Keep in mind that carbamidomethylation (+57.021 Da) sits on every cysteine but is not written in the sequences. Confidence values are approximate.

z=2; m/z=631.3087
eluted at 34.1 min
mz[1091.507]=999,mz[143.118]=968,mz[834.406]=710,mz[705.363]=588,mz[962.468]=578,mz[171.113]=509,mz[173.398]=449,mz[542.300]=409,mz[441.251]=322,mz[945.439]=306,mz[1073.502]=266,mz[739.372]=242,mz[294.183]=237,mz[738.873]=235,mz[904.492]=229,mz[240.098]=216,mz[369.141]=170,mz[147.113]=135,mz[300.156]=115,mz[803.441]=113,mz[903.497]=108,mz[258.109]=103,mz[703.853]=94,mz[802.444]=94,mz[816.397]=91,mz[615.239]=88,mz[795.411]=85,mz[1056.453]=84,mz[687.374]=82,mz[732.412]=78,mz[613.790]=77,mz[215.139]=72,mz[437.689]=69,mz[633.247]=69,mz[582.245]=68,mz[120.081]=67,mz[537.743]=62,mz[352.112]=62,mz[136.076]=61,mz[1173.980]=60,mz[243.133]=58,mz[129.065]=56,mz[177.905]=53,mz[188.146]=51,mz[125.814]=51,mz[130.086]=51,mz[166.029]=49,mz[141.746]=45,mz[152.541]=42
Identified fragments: y(1) +K = 147.113, y(2) +F = 294.183, y(3) +F = 441.251, y(4) +T = 542.300, y(5) +Y = 705.363, y(6) +E = 834.406, y(7) +Q = 962.468, y(8) +E = 1091.507, b(2) +GI = 171.113, b(3) +E = 300.156, y(1)-NH3 = 130.086, y(6)-H2O = 816.397, y(7)-NH3 = 945.439, y(8)-H2O = 1073.502, y(8)-NH3++ = 537.743, a(2) = 143.118, int IE-CO = 215.139, int EQ-H2O = 240.098, int IE = 243.133, int EQ = 258.109, imm F = 120.081, imm Y = 136.076
Proposed peptide: GIEQEYTFFK
Certainty: 0.99
Modifications: none | Molecular formula: C60H84N12O18 | Calculated monoisotopic mass: 1260.6027 Da | Error: +0.2 ppm | Backbone bonds with an ion: 8 of 9 | Protein's organism: Ferrimicrobium acidiphilum | Order not fixed by the main ion series: G1-I2

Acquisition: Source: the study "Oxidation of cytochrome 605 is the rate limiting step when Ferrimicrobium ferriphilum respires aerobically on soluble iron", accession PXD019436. Sample species: Ferrimicrobium acidiphilum DSM 19497. Conditions of this sample: run type: fraction series; strain: DSM 19497; material: cells; fraction: basic reverse phase fraction 09. Digest: trypsin. Peptides were fragmented with HCD and the spectra were recorded on Orbitrap Fusion.